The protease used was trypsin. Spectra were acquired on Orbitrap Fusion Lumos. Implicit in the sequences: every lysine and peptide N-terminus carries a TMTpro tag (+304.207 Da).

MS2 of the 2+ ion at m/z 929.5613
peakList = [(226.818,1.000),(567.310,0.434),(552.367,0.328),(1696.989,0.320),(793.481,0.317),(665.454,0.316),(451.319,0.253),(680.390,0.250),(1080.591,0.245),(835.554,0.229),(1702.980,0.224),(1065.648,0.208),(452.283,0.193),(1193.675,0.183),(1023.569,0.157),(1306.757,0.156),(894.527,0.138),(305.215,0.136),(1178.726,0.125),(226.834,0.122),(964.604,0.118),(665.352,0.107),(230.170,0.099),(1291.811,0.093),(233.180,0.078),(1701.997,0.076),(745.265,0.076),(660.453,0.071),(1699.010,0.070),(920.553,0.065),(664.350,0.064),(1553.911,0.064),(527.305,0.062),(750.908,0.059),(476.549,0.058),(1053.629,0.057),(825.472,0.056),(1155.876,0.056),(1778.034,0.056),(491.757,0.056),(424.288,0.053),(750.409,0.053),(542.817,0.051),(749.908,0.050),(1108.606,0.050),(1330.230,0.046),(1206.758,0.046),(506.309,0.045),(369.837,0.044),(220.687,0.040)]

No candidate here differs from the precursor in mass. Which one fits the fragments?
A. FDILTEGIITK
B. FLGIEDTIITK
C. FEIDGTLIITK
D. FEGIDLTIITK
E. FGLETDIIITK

A fits best. Matched b and y ions: 17 for A, 7 for B, 7 for C, 7 for D and 7 for E.

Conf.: confident, 99%
Peaks accounted for: 305.215 (cleaved tag), 424.288 (a1), 451.319 (y1), 452.283 (b1), 552.367 (y2), 567.310 (b2), 665.454 (y3), 680.390 (b3), 793.481 (b4), 835.554 (y5), 894.527 (b5), 920.553 (prec-H2O^2+), 964.604 (y6), 1023.569 (b6), 1065.648 (y7), 1080.591 (b7), 1178.726 (y8), 1193.675 (b8), 1291.811 (y9), 1306.757 (b9)